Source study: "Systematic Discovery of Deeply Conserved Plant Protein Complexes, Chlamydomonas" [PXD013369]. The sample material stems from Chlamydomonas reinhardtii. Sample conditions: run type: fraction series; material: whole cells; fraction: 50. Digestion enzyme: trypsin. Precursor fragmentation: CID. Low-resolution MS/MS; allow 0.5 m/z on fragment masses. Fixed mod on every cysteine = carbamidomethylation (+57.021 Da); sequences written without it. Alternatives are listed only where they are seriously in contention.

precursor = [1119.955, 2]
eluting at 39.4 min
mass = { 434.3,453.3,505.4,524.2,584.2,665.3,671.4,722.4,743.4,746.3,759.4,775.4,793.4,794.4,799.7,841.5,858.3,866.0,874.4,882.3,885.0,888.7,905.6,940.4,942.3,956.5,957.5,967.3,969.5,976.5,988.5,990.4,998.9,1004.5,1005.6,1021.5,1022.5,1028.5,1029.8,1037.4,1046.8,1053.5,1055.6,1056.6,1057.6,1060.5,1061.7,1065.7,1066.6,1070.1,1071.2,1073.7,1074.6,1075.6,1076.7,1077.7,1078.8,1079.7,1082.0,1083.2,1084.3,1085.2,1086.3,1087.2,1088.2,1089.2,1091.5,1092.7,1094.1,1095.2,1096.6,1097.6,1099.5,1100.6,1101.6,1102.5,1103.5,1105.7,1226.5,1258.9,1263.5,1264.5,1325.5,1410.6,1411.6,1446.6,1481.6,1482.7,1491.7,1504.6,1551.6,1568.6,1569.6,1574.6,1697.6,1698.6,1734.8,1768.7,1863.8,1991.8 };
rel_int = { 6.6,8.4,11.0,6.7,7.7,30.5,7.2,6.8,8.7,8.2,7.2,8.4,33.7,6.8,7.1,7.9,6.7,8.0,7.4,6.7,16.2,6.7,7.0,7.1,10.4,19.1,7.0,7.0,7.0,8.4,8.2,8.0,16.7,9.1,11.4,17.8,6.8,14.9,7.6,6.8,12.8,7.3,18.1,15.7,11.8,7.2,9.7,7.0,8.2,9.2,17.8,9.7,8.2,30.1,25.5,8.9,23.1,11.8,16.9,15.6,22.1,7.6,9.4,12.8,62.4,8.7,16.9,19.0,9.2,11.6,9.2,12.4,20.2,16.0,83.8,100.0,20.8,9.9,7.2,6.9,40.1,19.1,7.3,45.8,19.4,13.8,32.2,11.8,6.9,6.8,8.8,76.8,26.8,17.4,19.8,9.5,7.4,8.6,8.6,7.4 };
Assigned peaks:
505.4	y4
665.3	y5 +C
793.4	y6 +Q
956.5	y7 +Y
1263.5	y9 +M(+15.99)C
1410.6	y10 +M(+15.99)
1481.6	y11 +A
1568.6	y12 +S
1697.6	y13 +E
1768.7	y14 +A
885.0	y14++
942.3	y15++ +D
998.9	y16++ +L
1055.6	y17++ +L
671.4	b6
976.5	b9 +SAM(+15.99)
1446.6	b12 +M(+15.99)CY
1574.6	b13 +Q
1734.8	b14 +C
1863.8	b15 +E
1991.8	b16 +Q
775.4	y6-H2O
1099.5	y8-NH3
1551.6	y12-NH3
453.3	b4-H2O
524.2	b5-H2O
794.4	y6 M+1
957.5	y7 M+1
1100.6	y8-NH3 M+1
1264.5	y9 M+1
1411.6	y10 M+1
1482.7	y11 M+1
1569.6	y12 M+1
1698.6	y13 M+1
First choice: ELLDAESAM(+15.99)M(+15.99)CYQCEQTK (secure)
Modifications: oxidation on M9 and oxidation on M10
Chemical formula: C89H143N23O36S4
Intensity explained: 40%
Bonds covered: 15 of 17
Order taken from the database: M10-C11, T17-K18